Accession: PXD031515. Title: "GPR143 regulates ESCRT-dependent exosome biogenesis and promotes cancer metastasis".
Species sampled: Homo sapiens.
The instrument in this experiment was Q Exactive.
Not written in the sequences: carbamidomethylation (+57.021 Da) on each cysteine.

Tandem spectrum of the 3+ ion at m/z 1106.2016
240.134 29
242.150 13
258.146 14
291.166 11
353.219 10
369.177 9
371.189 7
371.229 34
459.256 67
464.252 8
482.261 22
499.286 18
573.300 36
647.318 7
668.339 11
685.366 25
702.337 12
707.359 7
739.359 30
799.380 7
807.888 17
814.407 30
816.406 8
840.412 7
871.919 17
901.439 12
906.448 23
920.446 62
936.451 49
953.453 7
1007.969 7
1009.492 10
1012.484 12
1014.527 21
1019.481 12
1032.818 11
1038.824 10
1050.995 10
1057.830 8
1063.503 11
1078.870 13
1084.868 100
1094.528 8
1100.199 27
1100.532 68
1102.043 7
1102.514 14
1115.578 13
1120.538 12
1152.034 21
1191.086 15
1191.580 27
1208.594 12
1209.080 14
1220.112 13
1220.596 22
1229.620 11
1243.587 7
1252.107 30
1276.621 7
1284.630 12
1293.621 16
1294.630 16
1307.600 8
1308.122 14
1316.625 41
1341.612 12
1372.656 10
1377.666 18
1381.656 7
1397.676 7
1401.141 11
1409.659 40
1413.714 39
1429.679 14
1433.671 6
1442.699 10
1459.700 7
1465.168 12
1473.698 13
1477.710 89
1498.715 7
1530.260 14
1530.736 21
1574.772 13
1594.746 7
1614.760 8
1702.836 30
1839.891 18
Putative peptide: KEIQWESLTTSAAEGAHPSPLM(+15.99)PHENPASGK
Confidence: confident
Alternative assignments: n/a
PTMs: oxidation on M22
Elemental formula: C143H222N40O49S
Calculated mass: 3315.5830 Da
Protein match: G-protein coupled receptor 143 (GPR143, P51810)
Residues: 325-355
Organism: Homo sapiens
Stretches of unproven order: S11-E14, P18-S19, P20-M22, P23-H24, P27-A28, S29-K31
Fragment annotation: {"240.134": "b2-H2O", "242.150": "IQ internal", "258.146": "b2", "291.166": "y3", "353.219": "b3-H2O", "371.189": "EIQ internal", "371.229": "b3", "459.256": "y5", "482.261": "b4-NH3", "499.286": "b4", "573.300": "y6", "647.318": "y12(2+)", "668.339": "b5-NH3", "685.366": "b5", "702.337": "y7", "707.359": "y14-CH4SO(2+)", "739.359": "y14(2+)", "799.380": "y15-NH3(2+)", "807.888": "y15(2+)", "814.407": "b6", "816.406": "b15(2+)", "871.919": "y17(2+)", "901.439": "b7", "920.446": "b17(2+)", "936.451": "y9", "1012.484": "b19(2+)", "1014.527": "b8", "1019.481": "y10-CH4SO", "1050.995": "y21(2+)", "1063.503": "y30(3+)", "1084.868": "prec-CH4SO(3+)", "1100.199": "prec-H2O(3+)", "1100.532": "prec-NH3(3+)", "1115.578": "b9", "1152.034": "y23(2+)", "1191.086": "b22(2+)", "1191.580": "b22(2+) isotope", "1208.594": "y24(2+)", "1209.080": "y24(2+) isotope", "1220.112": "y25-CH4SO(2+)", "1220.596": "y25-CH4SO(2+) isotope", "1229.620": "y12-CH4SO", "1243.587": "y25-NH3(2+)", "1252.107": "y25(2+)", "1276.621": "y12-NH3", "1284.630": "y26-CH4SO(2+)", "1293.621": "y12", "1294.630": "y12 isotope", "1307.600": "y26-H2O(2+)", "1308.122": "b24(2+)", "1316.625": "y26(2+)", "1372.656": "b25(2+)", "1377.666": "y27-CH4SO(2+)", "1401.141": "y27-NH3(2+)", "1409.659": "y27(2+)", "1413.714": "y14-CH4SO", "1429.679": "b26(2+)", "1459.700": "y14-H2O", "1465.168": "y28-NH3(2+)", "1473.698": "y28(2+)", "1477.710": "y14", "1530.260": "y29(2+)", "1530.736": "y29(2+) isotope", "1574.772": "b14", "1594.746": "y30(2+)", "1614.760": "y15", "1702.836": "b16", "1839.891": "b17"}